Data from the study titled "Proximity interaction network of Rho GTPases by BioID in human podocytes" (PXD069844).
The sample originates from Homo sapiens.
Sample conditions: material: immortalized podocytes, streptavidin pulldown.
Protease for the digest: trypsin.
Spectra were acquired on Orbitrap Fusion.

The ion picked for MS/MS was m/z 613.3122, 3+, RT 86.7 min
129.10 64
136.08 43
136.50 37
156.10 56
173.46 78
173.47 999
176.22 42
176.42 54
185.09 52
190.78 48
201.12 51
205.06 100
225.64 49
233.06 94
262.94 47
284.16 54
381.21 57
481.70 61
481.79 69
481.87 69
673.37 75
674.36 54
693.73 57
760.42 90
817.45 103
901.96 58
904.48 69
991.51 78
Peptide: AC[+58.0055]LVTTVTSSGPSQSTIK
Match probability: 0.90
Formula: C76H132N20O30S
Monoisotopic mass: 1836.9139 Da
Source protein: WD repeat-containing protein 11 (WDR11, Q9BZH6)
Location: 1034-1051
Organism: Homo sapiens
Observed mass: 1836.915 Da
Residues whose order the peaks leave open: A1-C2, L3-T8, P12-K18
Peak annotations:
ion	m/z
y1-H2O	129.10
a2	205.06
b2	233.06
y7	760.42
y8	817.45
y9	904.48
y10	991.51